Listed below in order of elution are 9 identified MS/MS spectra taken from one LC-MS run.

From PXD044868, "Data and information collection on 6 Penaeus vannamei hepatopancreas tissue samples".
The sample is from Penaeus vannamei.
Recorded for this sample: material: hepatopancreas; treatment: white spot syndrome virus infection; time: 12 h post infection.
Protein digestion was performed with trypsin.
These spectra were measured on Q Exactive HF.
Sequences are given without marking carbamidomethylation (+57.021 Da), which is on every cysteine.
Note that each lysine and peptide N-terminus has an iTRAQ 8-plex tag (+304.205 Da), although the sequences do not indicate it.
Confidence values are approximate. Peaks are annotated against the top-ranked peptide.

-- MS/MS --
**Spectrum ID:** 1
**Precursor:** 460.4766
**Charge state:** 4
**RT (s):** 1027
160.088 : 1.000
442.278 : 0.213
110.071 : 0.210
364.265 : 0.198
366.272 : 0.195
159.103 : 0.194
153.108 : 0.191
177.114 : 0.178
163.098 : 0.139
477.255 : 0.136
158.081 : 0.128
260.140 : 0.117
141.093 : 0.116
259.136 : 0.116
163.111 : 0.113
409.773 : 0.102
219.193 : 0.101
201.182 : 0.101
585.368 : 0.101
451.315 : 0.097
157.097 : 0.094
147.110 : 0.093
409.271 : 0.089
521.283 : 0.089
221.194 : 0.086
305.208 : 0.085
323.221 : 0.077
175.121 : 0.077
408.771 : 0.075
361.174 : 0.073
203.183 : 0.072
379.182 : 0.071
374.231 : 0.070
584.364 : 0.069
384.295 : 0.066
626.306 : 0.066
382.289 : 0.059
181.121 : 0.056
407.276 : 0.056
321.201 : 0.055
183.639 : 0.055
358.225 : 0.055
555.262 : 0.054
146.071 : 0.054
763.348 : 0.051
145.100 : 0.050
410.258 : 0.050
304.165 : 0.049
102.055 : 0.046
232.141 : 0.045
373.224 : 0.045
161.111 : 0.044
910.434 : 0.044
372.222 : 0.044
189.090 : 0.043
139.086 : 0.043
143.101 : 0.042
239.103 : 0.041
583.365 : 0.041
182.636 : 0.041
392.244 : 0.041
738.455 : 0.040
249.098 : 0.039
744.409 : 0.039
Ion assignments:
175.121  y1+ +R
232.141  y2+ +G
555.262  y5+ +GHE
626.306  y6+ +A
763.348  y7+ +H
910.434  y8+ +F
392.244  b1+ +S
521.283  b2+ +E
102.055  immonium E
110.071  immonium H
Assignment: SEVDGHFHAGHEGR (prob. 90%)

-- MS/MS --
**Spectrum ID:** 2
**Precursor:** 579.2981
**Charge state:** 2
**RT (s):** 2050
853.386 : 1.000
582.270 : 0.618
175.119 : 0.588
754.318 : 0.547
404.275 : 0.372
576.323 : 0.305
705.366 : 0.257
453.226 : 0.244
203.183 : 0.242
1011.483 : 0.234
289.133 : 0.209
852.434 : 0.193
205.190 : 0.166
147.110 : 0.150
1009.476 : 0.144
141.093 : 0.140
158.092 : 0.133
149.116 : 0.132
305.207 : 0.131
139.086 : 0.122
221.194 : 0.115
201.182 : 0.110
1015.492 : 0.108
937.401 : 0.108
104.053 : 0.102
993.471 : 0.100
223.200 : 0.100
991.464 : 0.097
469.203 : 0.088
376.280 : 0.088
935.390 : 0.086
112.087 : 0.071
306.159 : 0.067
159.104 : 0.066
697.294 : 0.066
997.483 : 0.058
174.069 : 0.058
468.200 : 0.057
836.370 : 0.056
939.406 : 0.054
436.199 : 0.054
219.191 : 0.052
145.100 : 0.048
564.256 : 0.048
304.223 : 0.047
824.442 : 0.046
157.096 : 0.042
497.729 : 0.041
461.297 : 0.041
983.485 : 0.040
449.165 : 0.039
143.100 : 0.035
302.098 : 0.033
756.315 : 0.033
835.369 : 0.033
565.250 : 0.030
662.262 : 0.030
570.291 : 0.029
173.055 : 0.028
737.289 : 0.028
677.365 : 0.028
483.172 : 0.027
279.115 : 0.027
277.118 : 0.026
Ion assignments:
175.119  y1+ +R
306.159  y2+ +M
453.226  y3+ +F
582.270  y4+ +E
697.294  y5+ +D
754.318  y6+ +G
404.275  b1+ +V
461.297  b2+ +G
576.323  b3+ +D
705.366  b4+ +E
852.434  b5+ +F
983.485  b6+ +M
158.092  y1-NH3+
289.133  y2-NH3+
436.199  y3-NH3+
564.256  y4-H2O+
565.250  y4-NH3+
737.289  y6-NH3+
376.280  a1+
824.442  a5+
570.291  p-H2O++
173.055  int GD
277.118  int EF
279.115  int FM
302.098  int GDE
449.165  int GDEF
104.053  immonium M
112.087  immonium R-NH3
Assignment: VGDEFMR (prob. 99%)

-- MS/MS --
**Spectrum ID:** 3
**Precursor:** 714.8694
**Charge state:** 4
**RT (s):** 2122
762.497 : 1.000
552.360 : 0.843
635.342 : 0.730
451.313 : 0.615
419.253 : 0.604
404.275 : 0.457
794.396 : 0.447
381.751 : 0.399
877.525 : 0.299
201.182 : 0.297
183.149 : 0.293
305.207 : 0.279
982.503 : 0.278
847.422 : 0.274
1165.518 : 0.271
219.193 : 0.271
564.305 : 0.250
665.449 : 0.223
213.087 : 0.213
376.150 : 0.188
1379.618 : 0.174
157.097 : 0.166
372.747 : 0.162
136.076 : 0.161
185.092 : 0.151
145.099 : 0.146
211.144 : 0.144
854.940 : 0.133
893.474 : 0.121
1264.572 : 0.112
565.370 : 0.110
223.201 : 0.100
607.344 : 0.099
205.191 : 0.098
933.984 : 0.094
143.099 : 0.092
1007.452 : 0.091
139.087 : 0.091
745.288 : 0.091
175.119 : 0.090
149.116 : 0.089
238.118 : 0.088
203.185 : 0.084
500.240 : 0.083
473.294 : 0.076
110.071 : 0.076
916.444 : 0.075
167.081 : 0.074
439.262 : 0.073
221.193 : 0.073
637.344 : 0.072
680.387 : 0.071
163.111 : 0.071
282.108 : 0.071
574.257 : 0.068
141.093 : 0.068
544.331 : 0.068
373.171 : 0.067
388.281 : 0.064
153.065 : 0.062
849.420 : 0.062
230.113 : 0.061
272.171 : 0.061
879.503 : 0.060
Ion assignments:
451.313  y1+ +K
565.370  y2+ +N
680.387  y3+ +D
854.940  y12++
933.984  y14++ +SA
982.503  y15++ +P
419.253  b1+ +N
794.396  b4+ +PYD
893.474  b5+ +V
376.150  int PYD
136.076  immonium Y
Assignment: NPYDVPSAPGRPEITDYDNK (prob. 90%)

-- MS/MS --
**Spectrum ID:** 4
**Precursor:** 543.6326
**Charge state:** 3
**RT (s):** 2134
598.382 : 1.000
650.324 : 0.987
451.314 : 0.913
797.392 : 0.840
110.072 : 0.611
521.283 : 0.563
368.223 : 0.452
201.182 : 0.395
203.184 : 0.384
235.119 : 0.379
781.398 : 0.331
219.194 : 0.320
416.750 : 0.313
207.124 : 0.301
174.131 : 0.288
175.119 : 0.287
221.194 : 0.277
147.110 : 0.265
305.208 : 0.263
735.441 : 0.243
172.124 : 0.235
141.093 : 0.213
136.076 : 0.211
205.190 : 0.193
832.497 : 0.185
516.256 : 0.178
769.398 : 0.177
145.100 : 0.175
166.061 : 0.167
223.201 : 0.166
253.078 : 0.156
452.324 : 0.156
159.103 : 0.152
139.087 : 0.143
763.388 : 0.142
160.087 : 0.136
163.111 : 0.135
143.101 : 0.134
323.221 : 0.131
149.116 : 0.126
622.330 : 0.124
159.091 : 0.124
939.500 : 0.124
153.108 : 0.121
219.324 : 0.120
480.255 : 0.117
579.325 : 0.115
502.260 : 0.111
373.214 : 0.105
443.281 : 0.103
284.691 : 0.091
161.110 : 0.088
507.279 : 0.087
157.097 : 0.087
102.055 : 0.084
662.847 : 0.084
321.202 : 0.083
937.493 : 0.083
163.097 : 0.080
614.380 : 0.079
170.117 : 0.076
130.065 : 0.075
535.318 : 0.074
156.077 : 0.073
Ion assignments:
451.314  y1+ +K
598.382  y2+ +F
735.441  y3+ +H
368.223  y3++
832.497  y4+ +P
416.750  y4++
521.283  b2+ +TD
650.324  b3+ +E
797.392  b4+ +F
516.256  b6++ +PH
622.330  a3+
769.398  a4+
207.124  int PH-CO
235.119  int PH
102.055  immonium E
110.072  immonium H
305.208  whole tag
Assignment: TDEFPHFK (prob. 99%)

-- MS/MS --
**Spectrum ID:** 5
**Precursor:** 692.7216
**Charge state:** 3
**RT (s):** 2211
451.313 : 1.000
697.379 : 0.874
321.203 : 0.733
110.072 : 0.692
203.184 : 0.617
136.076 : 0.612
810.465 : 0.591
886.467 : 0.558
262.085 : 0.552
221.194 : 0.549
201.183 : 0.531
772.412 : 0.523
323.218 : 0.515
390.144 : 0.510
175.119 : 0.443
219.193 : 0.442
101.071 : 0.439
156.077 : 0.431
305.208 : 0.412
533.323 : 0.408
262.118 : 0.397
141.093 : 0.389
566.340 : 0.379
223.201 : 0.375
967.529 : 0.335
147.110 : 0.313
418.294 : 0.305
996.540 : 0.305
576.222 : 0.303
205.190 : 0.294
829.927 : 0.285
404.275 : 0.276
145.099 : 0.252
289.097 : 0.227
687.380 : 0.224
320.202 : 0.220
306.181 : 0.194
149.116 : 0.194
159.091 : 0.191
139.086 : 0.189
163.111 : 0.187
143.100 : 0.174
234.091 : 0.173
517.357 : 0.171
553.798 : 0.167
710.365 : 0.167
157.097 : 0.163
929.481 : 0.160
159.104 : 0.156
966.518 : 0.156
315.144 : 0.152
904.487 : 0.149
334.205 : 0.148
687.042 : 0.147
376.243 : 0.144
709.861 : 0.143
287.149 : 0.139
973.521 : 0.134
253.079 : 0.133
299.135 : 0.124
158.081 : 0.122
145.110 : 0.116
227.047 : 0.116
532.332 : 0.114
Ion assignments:
175.119  y1+ +R
973.521  y9+
772.412  y14++
829.927  y15++ +D
418.294  b1+ +I
533.323  b2+ +D
709.861  b10++
321.203  y6-NH3++
687.042  p-NH3+++
687.380  p-NH3+++ isotope
710.365  b10++ isotope
Assignment: IDVSNNRGEEVLATVR (prob. 90%)

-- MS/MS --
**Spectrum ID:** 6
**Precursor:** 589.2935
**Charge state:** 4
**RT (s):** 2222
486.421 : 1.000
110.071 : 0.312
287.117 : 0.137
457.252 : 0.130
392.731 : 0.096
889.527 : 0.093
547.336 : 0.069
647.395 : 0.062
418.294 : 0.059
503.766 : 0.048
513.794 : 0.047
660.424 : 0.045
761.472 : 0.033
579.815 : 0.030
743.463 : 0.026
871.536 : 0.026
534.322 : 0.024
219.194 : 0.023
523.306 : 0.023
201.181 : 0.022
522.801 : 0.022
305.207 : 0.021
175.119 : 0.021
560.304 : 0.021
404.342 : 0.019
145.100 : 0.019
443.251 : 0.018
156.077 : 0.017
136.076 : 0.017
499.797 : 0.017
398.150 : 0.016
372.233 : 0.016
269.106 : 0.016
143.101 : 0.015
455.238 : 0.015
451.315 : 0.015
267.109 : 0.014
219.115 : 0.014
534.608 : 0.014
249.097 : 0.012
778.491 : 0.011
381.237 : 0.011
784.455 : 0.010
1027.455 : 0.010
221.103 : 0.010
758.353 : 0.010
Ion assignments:
175.119  y1+ +R
1027.455  y9+
455.238  b5++
503.766  b6++ +P
560.304  b7++ +I
110.071  immonium H
136.076  immonium Y
Assignment: RDFGEPIHASADMYGLDR (prob. 90%)

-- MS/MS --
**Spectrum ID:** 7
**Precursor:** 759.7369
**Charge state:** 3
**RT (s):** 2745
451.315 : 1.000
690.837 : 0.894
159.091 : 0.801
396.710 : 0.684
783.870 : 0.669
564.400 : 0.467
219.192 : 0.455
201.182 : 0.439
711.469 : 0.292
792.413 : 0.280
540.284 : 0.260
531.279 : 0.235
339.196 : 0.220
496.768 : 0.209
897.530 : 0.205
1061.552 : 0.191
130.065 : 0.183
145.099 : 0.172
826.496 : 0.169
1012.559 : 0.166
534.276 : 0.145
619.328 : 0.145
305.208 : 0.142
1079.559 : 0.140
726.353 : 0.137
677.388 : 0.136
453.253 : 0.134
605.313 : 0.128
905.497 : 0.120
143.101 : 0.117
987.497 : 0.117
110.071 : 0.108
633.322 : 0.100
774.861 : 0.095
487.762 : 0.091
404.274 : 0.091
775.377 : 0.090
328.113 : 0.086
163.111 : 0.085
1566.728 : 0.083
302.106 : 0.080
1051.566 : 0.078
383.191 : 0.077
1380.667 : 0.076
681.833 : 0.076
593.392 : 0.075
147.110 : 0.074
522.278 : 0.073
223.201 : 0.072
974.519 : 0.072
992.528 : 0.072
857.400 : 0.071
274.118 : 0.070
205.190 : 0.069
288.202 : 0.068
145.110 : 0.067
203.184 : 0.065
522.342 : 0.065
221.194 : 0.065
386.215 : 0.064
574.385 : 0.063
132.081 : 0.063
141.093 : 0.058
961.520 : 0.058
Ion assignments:
451.315  y1+ +K
564.400  y2+ +L
711.469  y3+ +F
826.496  y4+ +D
897.530  y5+ +A
1012.559  y6+ +D
534.276  y11+++
677.388  b3+ +RTD
339.196  b3++
792.413  b4+ +D
396.710  b4++
905.497  b5+ +I
453.253  b5++
992.528  b6+ +S
496.768  b6++
1079.559  b7+ +S
540.284  b7++
633.322  b8++ +W
1380.667  b9+ +D
690.837  b9++
726.353  b10++ +A
1566.728  b11+ +D
783.870  b11++
857.400  b12++ +F
974.519  b6-H2O+
487.762  b6-H2O++
1061.552  b7-H2O+
531.279  b7-H2O++
681.833  b9-H2O++
774.861  b11-H2O++
1051.566  a7+
274.118  int SW
159.091  immonium W
Assignment: RTDDISSWDADFLK (prob. 99%)

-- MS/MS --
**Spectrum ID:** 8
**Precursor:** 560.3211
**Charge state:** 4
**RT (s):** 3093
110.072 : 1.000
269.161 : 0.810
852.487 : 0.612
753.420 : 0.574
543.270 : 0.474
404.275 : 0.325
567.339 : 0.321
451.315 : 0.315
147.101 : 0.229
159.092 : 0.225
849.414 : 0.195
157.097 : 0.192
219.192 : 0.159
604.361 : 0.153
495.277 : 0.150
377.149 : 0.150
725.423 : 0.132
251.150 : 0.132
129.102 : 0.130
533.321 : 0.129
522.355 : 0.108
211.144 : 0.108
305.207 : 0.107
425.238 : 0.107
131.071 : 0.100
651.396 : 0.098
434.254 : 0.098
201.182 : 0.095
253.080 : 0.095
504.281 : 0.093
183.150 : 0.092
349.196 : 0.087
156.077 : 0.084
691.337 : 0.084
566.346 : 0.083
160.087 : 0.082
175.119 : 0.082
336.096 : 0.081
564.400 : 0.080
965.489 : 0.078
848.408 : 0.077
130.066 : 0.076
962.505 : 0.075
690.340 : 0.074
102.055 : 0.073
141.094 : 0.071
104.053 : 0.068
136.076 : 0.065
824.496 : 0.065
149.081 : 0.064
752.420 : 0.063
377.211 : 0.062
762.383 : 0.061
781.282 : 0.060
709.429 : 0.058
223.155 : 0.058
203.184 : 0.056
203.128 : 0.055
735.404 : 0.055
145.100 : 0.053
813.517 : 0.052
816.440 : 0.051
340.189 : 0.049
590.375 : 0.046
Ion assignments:
451.315  y1+ +K
522.355  y2+ +A
651.396  y3+ +E
752.420  y11++
434.254  b1+ +E
533.321  b2+ +V
604.361  b3+ +A
735.404  b4+ +M
965.489  b6+ +TE
102.055  immonium E
104.053  immonium M
Assignment: EVAMTEPLVDVVEAK (prob. 90%)

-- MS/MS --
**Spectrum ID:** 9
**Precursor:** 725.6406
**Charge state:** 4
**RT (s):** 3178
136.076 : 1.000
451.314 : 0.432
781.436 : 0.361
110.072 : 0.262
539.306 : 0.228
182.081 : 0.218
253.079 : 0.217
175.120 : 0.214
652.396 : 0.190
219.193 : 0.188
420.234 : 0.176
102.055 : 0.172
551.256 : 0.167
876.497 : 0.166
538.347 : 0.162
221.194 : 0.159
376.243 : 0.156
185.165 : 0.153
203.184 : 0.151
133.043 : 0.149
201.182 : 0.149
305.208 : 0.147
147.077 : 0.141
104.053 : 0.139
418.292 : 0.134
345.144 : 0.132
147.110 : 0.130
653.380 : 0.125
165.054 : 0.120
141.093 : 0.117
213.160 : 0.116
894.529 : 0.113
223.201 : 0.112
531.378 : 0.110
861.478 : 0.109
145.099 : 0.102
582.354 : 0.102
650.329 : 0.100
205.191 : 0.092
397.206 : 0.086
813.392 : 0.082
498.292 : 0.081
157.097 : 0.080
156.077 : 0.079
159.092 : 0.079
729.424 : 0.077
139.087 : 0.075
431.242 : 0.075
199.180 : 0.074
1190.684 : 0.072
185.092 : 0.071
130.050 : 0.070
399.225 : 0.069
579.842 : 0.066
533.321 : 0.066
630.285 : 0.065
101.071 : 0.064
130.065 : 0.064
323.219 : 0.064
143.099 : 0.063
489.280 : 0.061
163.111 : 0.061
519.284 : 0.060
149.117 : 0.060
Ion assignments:
451.314  y1+ +K
538.347  y2+ +S
376.243  b1+ +A
539.306  b2+ +Y
652.396  b3+ +I
781.436  b4+ +E
894.529  b5+ +I
876.497  b5-H2O+
102.055  immonium E
104.053  immonium M
110.072  immonium H
136.076  immonium Y
305.208  whole tag
Assignment: AYIEITTMEDDGVLAIHANSK (prob. 90%)